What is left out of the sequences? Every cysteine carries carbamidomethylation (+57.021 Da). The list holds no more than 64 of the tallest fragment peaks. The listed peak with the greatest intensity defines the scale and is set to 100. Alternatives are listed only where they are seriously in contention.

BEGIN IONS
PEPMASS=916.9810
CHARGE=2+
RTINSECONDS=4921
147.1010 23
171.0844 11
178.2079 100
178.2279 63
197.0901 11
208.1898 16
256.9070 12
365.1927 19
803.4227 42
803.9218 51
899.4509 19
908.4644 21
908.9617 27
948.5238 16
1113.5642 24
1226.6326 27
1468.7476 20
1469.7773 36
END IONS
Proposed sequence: NIHK[GG]LLDEVFFSEK
Confidence in the match: good, 90%
Alternative assignments: nothing close
Modified residues: a diglycine remnant of ubiquitin on K4
Formula: C84H129N21O25
Precursor error: +0.3 ppm
Matched intensity: 46%
Backbone bonds with an ion: 5 of 13
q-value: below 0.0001
Source protein: Proteasome subunit alpha type-4 (PSMA4, P25789)
Protein's organism: Homo sapiens
Order not shown by the fragments: N1-I2, L6-D7, E8-K14
Annotation: b3 365.1927, y12 2+ 803.4227, y12 2+ 13C 803.9218, precursor-NH3 2+ 908.4644, precursor-NH3 2+ 13C 908.9617, b7 948.5238, y9 1113.5642, y10 1226.6326, y11 1468.7476

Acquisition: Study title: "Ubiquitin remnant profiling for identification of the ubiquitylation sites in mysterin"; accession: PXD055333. Origin (species): Homo sapiens. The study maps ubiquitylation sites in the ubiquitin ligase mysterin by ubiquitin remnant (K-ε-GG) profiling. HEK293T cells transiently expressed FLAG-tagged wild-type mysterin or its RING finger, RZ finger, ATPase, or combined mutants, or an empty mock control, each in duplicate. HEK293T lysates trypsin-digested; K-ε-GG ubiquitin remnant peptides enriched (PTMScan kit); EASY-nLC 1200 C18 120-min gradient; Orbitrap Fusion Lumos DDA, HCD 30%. Experimental condition: strain: HEK293T; material: cells; genotype: mysterin wild type overexpression; extract: K-ε-GG ubiquitin remnant peptide enrichment. The proteins were cleaved with trypsin. Mass spectrometer Orbitrap Fusion Lumos, fragmentation HCD.